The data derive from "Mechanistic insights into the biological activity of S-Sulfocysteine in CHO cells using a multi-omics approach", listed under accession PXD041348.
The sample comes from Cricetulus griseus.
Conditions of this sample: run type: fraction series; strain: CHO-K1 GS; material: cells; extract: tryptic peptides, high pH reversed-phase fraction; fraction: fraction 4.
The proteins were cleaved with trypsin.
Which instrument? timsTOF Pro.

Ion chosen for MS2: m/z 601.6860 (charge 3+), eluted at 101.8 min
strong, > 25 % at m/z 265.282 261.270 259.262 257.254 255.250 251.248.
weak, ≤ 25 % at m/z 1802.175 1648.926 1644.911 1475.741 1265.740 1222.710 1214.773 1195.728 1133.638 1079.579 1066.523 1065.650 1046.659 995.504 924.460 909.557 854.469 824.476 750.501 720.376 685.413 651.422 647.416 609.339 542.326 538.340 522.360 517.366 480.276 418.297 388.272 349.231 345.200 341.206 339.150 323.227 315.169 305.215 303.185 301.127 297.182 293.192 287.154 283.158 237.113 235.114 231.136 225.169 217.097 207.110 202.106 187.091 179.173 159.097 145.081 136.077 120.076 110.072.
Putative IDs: {"(+304.21)-K(+304.21)AAWEAYLSR": 0.90}
Mods: a TMTpro tag on the N-terminus and a TMTpro tag on K1
Chemical formula: C71[13C]14H133N17[15N]4O21
Calculated mass: 1802.0336 Da
Bonds covered: 6 of 9
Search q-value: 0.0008
Source protein: Uridine 5'-monophosphate synthase (Umps, G3GSP0)
Ion assignments:
ion	m/z
immonium Y	136.077
cleaved tag	305.215
y5	609.339
y6-H2O	720.376
y7	924.460
y8	995.504
b4	1065.650
y9	1066.523
b6	1265.740